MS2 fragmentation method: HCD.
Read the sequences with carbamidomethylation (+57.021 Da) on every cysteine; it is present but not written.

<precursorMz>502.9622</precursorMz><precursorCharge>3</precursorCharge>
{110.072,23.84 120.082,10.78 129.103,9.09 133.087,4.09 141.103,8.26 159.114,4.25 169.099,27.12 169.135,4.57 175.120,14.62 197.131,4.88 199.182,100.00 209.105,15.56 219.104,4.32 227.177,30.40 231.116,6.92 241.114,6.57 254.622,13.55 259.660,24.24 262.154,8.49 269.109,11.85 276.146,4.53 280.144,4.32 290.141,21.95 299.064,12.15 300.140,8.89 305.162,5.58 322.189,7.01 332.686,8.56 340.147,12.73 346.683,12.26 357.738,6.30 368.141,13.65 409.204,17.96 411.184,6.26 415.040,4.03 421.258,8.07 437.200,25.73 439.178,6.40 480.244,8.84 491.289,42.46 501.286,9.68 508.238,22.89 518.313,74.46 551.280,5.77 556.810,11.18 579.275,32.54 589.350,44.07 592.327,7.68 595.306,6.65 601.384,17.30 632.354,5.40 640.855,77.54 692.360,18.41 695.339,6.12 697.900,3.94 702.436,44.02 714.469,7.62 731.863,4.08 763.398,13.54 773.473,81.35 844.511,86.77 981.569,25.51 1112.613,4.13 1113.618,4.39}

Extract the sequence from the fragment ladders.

Neutral precursor mass: 1505.865 Da, from m/z 502.9622 at charge 3+.

Start at 19.018 (water plus a proton) and follow the y series from the C-terminus:
y1 175.120: +156.102 = R
y2 322.189: +147.069 = F
y3 421.258: +99.069 = V
y4 518.313: +97.055 = P
y5 589.350: +71.037 = A
y6 702.436: +113.086 = L/I
y7 773.473: +71.037 = A
y8 844.511: +71.038 = A
y9 981.569: +137.058 = H
y10 1112.613: +131.044 = M
Going from the last y ion to the whole peptide (MH+): 394.26 = a stretch that the mass alone does not identify

Putting the steps together: <394.26>MHAALAPVFR. This is not a full sequence. Each L may be isoleucine.

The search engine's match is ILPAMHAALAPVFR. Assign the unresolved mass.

394.26 Da is ILPA, whose residues add up to 394.258.
The whole peptide comes to 1505.854 Da, against 1505.865 measured.

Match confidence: 99%
What each peak is: 110.072 -> imm H; 120.082 -> imm F; 141.103 -> internal-PA-CO; 169.099 -> internal-PA; 169.135 -> internal-PV-CO; 175.120 -> y1; 197.131 -> internal-PV; 199.182 -> a2; 209.105 -> internal-HA; 227.177 -> b2; 241.114 -> internal-MH-CO; 259.660 -> y4++; 269.109 -> internal-MH; 280.144 -> internal-HAA; 300.140 -> internal-PAM; 305.162 -> y2-NH3; 322.189 -> y2; 340.147 -> internal-AMH; 411.184 -> internal-AMHA; 421.258 -> y3; 437.200 -> internal-PAMH; 491.289 -> y9++; 501.286 -> y4-NH3; 508.238 -> internal-PAMHA; 518.313 -> y4; 556.810 -> y10++; 579.275 -> internal-PAMHAA; 589.350 -> y5; 592.327 -> y11++; 640.855 -> y12++; 702.436 -> y6; 773.473 -> y7; 844.511 -> y8; 981.569 -> y9; 1112.613 -> y10; 1113.618 -> y10 M+1